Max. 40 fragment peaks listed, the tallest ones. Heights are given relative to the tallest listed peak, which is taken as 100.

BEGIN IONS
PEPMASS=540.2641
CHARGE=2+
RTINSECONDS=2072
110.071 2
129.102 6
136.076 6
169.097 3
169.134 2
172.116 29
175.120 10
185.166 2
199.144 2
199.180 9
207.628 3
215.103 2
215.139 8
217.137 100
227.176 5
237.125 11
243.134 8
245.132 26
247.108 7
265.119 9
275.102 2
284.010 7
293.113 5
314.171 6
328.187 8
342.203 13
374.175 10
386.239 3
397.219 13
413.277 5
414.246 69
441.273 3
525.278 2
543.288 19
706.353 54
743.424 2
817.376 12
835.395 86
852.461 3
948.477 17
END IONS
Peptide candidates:
- MLEYEPAAR [near certain]
Mods: none; Error: +1.8 ppm; Precursor neutral mass: 1078.514 Da; Order not fixed by the main ion series: P6-A8
Peak annotations: 175.120 y1, 414.246 y4, 207.628 y4(2+), 543.288 y5, 706.353 y6, 835.395 y7, 948.477 y8, 245.132 b2, 374.175 b3, 397.219 y4-NH3, 525.278 y5-H2O, 817.376 y7-H2O, 217.137 a2, 169.097 int(PA), 215.139 int(LE-CO), 243.134 int(LE), 265.119 int(EY-CO), 275.102 int(EY-H2O), 293.113 int(EY), 136.076 imm(Y)

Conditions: Organism of origin: Homo sapiens. Digestion protease: trypsin. Ions fragmented via HCD.